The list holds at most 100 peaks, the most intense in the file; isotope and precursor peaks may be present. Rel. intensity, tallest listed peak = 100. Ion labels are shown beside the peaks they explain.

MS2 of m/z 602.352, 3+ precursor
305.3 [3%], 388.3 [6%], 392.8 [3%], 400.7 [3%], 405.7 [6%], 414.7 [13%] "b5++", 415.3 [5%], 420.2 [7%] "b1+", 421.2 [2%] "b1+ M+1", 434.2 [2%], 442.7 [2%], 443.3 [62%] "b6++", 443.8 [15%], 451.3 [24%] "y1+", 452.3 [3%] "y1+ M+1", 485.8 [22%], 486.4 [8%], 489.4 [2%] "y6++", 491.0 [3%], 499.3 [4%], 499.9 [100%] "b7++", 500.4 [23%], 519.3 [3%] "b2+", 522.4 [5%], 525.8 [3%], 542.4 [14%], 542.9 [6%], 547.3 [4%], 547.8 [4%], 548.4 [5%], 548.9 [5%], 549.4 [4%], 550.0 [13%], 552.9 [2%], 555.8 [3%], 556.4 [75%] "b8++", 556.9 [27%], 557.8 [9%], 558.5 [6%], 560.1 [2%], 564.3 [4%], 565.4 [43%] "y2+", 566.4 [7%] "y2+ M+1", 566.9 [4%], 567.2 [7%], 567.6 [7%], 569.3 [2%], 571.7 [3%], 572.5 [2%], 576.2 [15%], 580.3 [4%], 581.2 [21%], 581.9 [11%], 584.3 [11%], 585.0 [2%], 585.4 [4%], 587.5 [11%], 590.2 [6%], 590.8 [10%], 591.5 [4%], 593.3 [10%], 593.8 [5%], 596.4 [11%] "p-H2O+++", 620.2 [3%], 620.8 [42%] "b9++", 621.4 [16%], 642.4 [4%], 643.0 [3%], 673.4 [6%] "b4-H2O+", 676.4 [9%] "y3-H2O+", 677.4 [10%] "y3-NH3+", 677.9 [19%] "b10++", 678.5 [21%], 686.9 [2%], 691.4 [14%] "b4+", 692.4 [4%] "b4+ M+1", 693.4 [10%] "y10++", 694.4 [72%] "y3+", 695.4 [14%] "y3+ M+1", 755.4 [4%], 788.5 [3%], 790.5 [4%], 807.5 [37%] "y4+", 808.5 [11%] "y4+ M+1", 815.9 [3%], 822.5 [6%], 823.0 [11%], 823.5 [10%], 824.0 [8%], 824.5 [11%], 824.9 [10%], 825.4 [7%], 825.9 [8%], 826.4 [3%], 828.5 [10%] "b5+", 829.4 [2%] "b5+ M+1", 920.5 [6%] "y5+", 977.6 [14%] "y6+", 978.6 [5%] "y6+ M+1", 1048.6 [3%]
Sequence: (tmtpro)-DVATHGLIENK(tmtpro) [confident, 99%]
Chemical formula: C67[13C]14H135N17[15N]4O24
Calculated mass: 1804.0340 Da
Explained intensity: 56%
Bond coverage: 9 of 10
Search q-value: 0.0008
Residues the ladder does not order: A3-T4

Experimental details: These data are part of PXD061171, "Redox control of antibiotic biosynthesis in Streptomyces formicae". Sample origin: Streptomyces formicae. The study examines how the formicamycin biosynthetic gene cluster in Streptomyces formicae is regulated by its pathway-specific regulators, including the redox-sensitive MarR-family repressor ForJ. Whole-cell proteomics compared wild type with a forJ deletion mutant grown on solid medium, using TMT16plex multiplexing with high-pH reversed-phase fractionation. Recorded for this sample: material: whole-cell biomass; medium: SFM agar; time: 5 days growth. The proteins had been digested by trypsin. The fragmentation method was CID, and the measurements were made on Orbitrap Eclipse. Fragment tolerance: 0.5 m/z.